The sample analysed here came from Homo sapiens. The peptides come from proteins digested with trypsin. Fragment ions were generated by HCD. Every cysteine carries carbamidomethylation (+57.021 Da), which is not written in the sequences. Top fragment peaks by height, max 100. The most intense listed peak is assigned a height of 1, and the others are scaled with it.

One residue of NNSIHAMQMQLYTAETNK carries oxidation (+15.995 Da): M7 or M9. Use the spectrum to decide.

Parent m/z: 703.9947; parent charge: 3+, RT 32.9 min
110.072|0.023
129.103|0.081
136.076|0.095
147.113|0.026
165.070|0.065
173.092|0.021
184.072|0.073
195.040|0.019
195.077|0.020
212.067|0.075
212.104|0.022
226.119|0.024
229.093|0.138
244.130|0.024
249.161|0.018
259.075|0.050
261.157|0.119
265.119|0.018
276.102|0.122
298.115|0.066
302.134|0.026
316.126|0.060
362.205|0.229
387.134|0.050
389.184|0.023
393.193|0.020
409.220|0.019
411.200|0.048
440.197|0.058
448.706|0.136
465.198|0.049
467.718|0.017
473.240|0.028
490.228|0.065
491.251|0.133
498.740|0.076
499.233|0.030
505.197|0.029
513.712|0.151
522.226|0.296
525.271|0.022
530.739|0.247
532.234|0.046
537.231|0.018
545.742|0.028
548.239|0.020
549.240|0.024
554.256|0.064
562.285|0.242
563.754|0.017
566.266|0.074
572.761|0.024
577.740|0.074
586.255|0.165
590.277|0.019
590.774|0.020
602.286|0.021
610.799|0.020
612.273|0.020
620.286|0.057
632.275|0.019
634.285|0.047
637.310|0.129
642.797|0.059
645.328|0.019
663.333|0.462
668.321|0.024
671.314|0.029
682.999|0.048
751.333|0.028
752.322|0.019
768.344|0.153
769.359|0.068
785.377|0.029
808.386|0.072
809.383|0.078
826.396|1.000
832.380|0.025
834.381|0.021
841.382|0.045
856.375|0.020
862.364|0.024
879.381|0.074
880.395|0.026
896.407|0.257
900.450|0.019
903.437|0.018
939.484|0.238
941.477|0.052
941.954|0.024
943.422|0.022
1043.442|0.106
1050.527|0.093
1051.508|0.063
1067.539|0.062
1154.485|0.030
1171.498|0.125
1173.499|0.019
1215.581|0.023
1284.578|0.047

Supporting ion data: b8^2 at 448.706, b7 at 768.344 and b8 at 896.407. Fit: M9, not M7. Modified at M9: NNSIHAMQM[Oxidation]QLYTAETNK.

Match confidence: 99%
Peaks accounted for: 110.072 -> H immonium; 129.103 -> y1-H2O; 136.076 -> Y immonium; 147.113 -> y1; 173.092 -> y3-NH3^2; 212.067 -> b2-NH3; 229.093 -> b2; 244.130 -> y2-NH3; 261.157 -> y2; 265.119 -> int. YT; 276.102 -> int. QM[Oxidation]; 298.115 -> b3-H2O; 302.134 -> int. TAE; 316.126 -> b3; 362.205 -> y3; 389.184 -> int. M[Oxidation]QL; 409.220 -> int. SIHA; 411.200 -> b4-H2O; 440.197 -> b8-NH3^2; 448.706 -> b8^2; 465.198 -> int. YTAE; 473.240 -> y4-H2O; 491.251 -> y4; 513.712 -> b9-NH3^2; 522.226 -> b9^2; 525.271 -> y9-H2O^2; 549.240 -> b5-NH3; 562.285 -> y5; 566.266 -> b5; 577.740 -> b10-NH3^2; 586.255 -> b10^2; 620.286 -> b6-NH3; 634.285 -> b11-NH3^2; 637.310 -> b6; 642.797 -> b11^2; 645.328 -> y6-H2O; 663.333 -> y6; 768.344 -> b7; 808.386 -> y7-H2O; 826.396 -> y7; 832.380 -> y14-H2O^2; 841.382 -> y14^2; 879.381 -> b8-NH3; 896.407 -> b8; 939.484 -> y8; 1043.442 -> b9; 1067.539 -> y9; 1154.485 -> b10-NH3; 1171.498 -> b10; 1284.578 -> b11